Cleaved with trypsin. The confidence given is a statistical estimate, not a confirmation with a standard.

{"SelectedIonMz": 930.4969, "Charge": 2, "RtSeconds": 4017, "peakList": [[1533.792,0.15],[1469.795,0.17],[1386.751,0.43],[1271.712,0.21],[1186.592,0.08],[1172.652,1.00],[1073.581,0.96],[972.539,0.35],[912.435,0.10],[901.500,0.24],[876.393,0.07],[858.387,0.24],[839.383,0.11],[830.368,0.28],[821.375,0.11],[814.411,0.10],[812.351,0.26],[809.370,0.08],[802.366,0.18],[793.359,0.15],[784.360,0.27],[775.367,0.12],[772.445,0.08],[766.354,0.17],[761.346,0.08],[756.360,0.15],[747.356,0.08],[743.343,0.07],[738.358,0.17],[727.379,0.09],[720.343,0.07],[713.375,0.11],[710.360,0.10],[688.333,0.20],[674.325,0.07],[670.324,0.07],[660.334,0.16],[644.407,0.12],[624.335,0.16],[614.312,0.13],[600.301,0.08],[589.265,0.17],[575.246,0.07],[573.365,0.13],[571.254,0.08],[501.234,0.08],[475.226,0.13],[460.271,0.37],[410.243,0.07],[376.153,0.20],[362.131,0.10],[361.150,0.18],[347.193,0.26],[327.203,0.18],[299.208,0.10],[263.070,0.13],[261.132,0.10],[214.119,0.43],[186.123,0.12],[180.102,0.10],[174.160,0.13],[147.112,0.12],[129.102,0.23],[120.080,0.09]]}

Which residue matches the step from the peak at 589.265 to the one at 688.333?
Gap 99.068: valine (V), residue mass 99.068.

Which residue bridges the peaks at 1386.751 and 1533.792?
The two peaks differ by 147.041; this matches methionine (M) with oxidation, residue mass 147.035.

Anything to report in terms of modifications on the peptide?
Yes, the peptide bears oxidation on M5.

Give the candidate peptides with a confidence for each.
{"GGVIM[Oxidation]DVVTAEQAIIAEK": "99%"}

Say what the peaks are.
[(147.112, "y1"), (347.193, "y3"), (460.271, "y4"), (573.365, "y5"), (644.407, "y6"), (772.445, "y7"), (901.500, "y8"), (972.539, "y9"), (1073.581, "y10"), (1172.652, "y11"), (1271.712, "y12"), (1386.751, "y13"), (1533.792, "y14"), (214.119, "b3"), (327.203, "b4"), (589.265, "b6"), (688.333, "b7"), (129.102, "y1-H2O"), (410.243, "b5-CH4SO"), (571.254, "b6-H2O"), (624.335, "b7-CH4SO"), (670.324, "b7-H2O"), (186.123, "a3"), (299.208, "a4"), (660.334, "a7"), (263.070, "M[Oxidation]D internal"), (376.153, "IM[Oxidation]D internal"), (475.226, "VIM[Oxidation]D internal")]

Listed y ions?
y1, y3, y4, y5, y6, y7, y8, y9, y10, y11, y12, y13 and y14.

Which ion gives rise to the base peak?
Peak at m/z 1172.652, assigned y11: the last 11 residues (VTAEQAIIAEK), charge 1+.

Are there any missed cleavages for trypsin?
None were missed.